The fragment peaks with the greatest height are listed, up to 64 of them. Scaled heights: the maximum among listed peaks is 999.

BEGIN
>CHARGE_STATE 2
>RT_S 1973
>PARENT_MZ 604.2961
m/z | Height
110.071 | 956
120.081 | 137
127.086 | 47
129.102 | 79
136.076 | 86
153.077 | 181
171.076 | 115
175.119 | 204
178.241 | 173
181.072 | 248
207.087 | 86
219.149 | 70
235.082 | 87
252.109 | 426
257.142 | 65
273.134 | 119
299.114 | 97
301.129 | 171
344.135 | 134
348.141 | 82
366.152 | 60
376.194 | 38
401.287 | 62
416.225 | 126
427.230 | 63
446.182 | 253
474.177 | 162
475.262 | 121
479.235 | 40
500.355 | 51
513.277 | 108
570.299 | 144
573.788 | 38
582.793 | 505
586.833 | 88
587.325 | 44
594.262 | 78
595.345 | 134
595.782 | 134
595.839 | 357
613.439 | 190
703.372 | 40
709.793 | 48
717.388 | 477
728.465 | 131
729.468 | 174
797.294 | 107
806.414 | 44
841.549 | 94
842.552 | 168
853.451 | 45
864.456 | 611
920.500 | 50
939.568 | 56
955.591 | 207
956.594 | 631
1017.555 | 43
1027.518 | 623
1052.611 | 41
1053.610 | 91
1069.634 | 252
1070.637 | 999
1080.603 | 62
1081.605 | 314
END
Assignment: [+43.0058]-HYFIEVNSR
Probability correct: 0.85
Monoisotopic mass: 1206.5782 Da
Precursor mass error: -0.4 ppm
Intensity explained: 34%
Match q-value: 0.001
What each peak is:
110.071 H immonium
120.081 F immonium
136.076 Y immonium
153.077 a1
175.119 y1
181.072 b1
344.135 b2
376.194 y3
475.262 y4
595.782 p-NH3++
717.388 y6
864.456 y7
1027.518 y8

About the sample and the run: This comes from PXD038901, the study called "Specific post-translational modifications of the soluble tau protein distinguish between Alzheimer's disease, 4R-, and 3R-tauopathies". Sample organism: Homo sapiens. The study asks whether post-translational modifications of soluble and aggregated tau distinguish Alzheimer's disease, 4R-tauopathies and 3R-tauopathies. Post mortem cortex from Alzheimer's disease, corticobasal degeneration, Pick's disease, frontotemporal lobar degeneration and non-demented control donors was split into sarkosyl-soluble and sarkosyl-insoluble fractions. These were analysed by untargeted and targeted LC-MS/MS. Sample conditions: material: post mortem brain cortex. The peptides come from proteins digested with trypsin. Peptides were fragmented with HCD and the spectra were recorded on Orbitrap Fusion Lumos.